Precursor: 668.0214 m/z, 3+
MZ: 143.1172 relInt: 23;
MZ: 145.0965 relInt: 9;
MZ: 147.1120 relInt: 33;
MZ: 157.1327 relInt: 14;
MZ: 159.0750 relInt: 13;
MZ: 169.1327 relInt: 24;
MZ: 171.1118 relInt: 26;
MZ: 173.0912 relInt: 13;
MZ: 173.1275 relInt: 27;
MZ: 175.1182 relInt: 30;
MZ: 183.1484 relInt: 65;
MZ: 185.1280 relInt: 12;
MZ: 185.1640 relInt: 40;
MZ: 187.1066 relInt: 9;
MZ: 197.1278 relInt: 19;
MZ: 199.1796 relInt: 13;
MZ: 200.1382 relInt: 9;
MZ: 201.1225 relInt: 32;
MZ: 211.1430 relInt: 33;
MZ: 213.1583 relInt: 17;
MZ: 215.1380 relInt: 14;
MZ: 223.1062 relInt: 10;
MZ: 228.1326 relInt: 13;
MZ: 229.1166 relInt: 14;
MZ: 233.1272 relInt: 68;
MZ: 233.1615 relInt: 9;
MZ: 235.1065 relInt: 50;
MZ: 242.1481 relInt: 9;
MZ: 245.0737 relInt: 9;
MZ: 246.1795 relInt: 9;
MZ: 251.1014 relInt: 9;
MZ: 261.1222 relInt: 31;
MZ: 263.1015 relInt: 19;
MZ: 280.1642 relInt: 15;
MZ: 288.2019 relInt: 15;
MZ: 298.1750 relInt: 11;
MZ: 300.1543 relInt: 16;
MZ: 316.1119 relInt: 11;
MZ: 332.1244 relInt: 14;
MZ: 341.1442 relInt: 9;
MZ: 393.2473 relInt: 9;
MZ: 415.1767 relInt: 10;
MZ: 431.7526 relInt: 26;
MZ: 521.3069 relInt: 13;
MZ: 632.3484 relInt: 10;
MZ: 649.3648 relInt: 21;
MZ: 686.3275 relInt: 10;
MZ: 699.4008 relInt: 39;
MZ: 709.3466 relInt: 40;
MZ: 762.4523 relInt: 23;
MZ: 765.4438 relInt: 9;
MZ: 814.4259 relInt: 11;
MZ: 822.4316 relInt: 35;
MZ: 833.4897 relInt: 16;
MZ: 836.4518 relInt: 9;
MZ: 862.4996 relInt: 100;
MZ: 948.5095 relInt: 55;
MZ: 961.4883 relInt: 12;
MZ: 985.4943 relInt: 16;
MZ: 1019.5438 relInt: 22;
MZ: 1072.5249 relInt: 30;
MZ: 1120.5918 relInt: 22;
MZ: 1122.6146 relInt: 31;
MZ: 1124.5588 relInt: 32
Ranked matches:
1. VAEDIASPVTAN(deam)AIQQFVK - 99%
Elemental formula: C89H144N22O30
Mass error: +0.2 ppm
Share of listed intensity explained: 26%
Bond coverage: 14 of 18
Order taken from the database: V1-A2, I5-S7, P8-V9
Assigned peaks:
MZ: 143.1172 relInt: 23 id: a2;
MZ: 145.0965 relInt: 9 id: unassigned;
MZ: 147.1120 relInt: 33 id: y1;
MZ: 157.1327 relInt: 14 id: unassigned;
MZ: 159.0750 relInt: 13 id: unassigned;
MZ: 169.1327 relInt: 24 id: unassigned;
MZ: 171.1118 relInt: 26 id: b2;
MZ: 173.0912 relInt: 13 id: unassigned;
MZ: 173.1275 relInt: 27 id: unassigned;
MZ: 175.1182 relInt: 30 id: unassigned;
MZ: 183.1484 relInt: 65 id: unassigned;
MZ: 185.1280 relInt: 12 id: unassigned;
MZ: 185.1640 relInt: 40 id: unassigned;
MZ: 187.1066 relInt: 9 id: unassigned;
MZ: 197.1278 relInt: 19 id: y3²⁺;
MZ: 199.1796 relInt: 13 id: unassigned;
MZ: 200.1382 relInt: 9 id: unassigned;
MZ: 201.1225 relInt: 32 id: unassigned;
MZ: 211.1430 relInt: 33 id: unassigned;
MZ: 213.1583 relInt: 17 id: unassigned;
MZ: 215.1380 relInt: 14 id: unassigned;
MZ: 223.1062 relInt: 10 id: unassigned;
MZ: 228.1326 relInt: 13 id: unassigned;
MZ: 229.1166 relInt: 14 id: unassigned;
MZ: 233.1272 relInt: 68 id: unassigned;
MZ: 233.1615 relInt: 9 id: unassigned;
MZ: 235.1065 relInt: 50 id: unassigned;
MZ: 242.1481 relInt: 9 id: unassigned;
MZ: 245.0737 relInt: 9 id: unassigned;
MZ: 246.1795 relInt: 9 id: y2;
MZ: 251.1014 relInt: 9 id: unassigned;
MZ: 261.1222 relInt: 31 id: unassigned;
MZ: 263.1015 relInt: 19 id: unassigned;
MZ: 280.1642 relInt: 15 id: internal PVT-H2O;
MZ: 288.2019 relInt: 15 id: unassigned;
MZ: 298.1750 relInt: 11 id: internal PVT;
MZ: 300.1543 relInt: 16 id: b3;
MZ: 316.1119 relInt: 11 id: internal AED;
MZ: 332.1244 relInt: 14 id: unassigned;
MZ: 341.1442 relInt: 9 id: unassigned;
MZ: 393.2473 relInt: 9 id: y3;
MZ: 415.1767 relInt: 10 id: b4;
MZ: 431.7526 relInt: 26 id: unassigned;
MZ: 521.3069 relInt: 13 id: y4;
MZ: 632.3484 relInt: 10 id: unassigned;
MZ: 649.3648 relInt: 21 id: y5;
MZ: 686.3275 relInt: 10 id: b7;
MZ: 699.4008 relInt: 39 id: unassigned;
MZ: 709.3466 relInt: 40 id: unassigned;
MZ: 762.4523 relInt: 23 id: y6;
MZ: 765.4438 relInt: 9 id: unassigned;
MZ: 814.4259 relInt: 11 id: unassigned;
MZ: 822.4316 relInt: 35 id: unassigned;
MZ: 833.4897 relInt: 16 id: y7;
MZ: 836.4518 relInt: 9 id: unassigned;
MZ: 862.4996 relInt: 100 id: unassigned;
MZ: 948.5095 relInt: 55 id: y8;
MZ: 961.4883 relInt: 12 id: unassigned;
MZ: 985.4943 relInt: 16 id: unassigned;
MZ: 1019.5438 relInt: 22 id: y9;
MZ: 1072.5249 relInt: 30 id: unassigned;
MZ: 1120.5918 relInt: 22 id: y10;
MZ: 1122.6146 relInt: 31 id: unassigned;
MZ: 1124.5588 relInt: 32 id: unassigned

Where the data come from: Proteolysis: trypsin. Peptides were fragmented with HCD and the spectra were recorded on Q Exactive Plus.